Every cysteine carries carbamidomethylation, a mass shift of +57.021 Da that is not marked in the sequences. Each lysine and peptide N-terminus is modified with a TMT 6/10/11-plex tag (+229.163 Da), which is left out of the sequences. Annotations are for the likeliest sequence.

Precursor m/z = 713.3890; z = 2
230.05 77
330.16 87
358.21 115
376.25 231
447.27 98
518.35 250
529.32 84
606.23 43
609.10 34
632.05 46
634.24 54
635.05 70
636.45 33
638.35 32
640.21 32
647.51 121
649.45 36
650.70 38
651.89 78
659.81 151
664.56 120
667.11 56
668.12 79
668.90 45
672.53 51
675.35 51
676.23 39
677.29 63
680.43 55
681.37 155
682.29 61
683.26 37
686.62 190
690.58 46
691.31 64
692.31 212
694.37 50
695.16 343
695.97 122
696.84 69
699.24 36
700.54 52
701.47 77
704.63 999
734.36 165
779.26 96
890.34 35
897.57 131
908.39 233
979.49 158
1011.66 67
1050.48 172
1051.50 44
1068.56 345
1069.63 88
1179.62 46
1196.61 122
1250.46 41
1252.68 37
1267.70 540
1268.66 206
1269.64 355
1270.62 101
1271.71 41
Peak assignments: a(1) = 330.16, b(1) = 358.21, y(1) = 376.25, y(2) = 447.27, y(3) = 518.35, b(3) = 529.32, y(4) = 647.51, b(4)-NH3 = 675.35, b(4) = 692.31, prec-H2O 2+ = 704.63, y(5) = 734.36, b(5) = 779.26, b(6)-H2O = 890.34, y(6) = 897.57, b(6) = 908.39, b(7) = 979.49, b(8) = 1050.48, y(8) = 1068.56, y(8) isotope = 1069.63
Possible identities:
1. QGNYSEAAK [very high]
Intensity explained: 47%; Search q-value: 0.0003; Protein: Clathrin heavy chain 1 (Cltc, P11442)

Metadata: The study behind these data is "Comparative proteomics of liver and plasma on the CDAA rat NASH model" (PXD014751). Sample species: Rattus norvegicus. Recorded for this sample: strain: Han Wistar (RjHan:WI); time: 12 weeks on diet; diet: CDAA and CSAA animals mixed in one TMT plex. The enzyme used for digestion was trypsin. Fragmentation: CID; instrument: Orbitrap Fusion Lumos. Low-resolution MS/MS; allow 0.5 m/z on fragment masses.